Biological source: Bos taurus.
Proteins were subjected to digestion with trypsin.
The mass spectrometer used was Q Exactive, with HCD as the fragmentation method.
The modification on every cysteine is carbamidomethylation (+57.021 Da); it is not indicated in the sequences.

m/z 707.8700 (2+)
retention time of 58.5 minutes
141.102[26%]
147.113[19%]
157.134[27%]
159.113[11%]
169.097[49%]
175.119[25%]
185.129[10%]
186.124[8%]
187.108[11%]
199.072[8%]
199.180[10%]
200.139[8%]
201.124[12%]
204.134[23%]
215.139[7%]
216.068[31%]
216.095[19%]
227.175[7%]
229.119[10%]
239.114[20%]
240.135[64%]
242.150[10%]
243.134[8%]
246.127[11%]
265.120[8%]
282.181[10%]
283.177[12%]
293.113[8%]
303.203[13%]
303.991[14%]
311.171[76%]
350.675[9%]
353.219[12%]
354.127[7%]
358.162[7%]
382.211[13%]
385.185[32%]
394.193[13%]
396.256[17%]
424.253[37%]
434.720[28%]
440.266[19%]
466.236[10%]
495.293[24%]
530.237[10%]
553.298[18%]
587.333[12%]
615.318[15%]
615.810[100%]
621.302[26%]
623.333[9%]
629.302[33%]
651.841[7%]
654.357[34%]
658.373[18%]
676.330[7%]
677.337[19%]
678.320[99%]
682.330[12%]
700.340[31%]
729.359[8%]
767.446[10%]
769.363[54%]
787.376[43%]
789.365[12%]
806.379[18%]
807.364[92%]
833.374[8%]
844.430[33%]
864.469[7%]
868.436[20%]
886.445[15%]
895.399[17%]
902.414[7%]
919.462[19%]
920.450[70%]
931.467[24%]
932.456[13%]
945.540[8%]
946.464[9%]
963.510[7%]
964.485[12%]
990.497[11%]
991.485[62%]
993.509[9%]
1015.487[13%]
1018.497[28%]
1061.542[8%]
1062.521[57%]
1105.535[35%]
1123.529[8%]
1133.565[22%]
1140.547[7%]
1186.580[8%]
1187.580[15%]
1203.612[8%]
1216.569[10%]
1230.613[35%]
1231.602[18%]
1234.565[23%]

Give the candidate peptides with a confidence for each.
ALPAAAIEGPAYN(+0.98)R - fairly confident, 95%

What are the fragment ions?
ion	m/z
a2	157.134
y1	175.119
b2	185.129
internal-PAA	240.135
b3	282.181
internal-PAAA	311.171
b4	353.219
b5	424.253
b6	495.293
internal-PAAAIE	553.298
y12^2+	615.810
y5	621.302
y6	678.320
y7	807.364
y8	920.450
y9	991.485
y10	1062.521
y11	1133.565
y12	1230.613

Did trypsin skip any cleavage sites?
None were missed.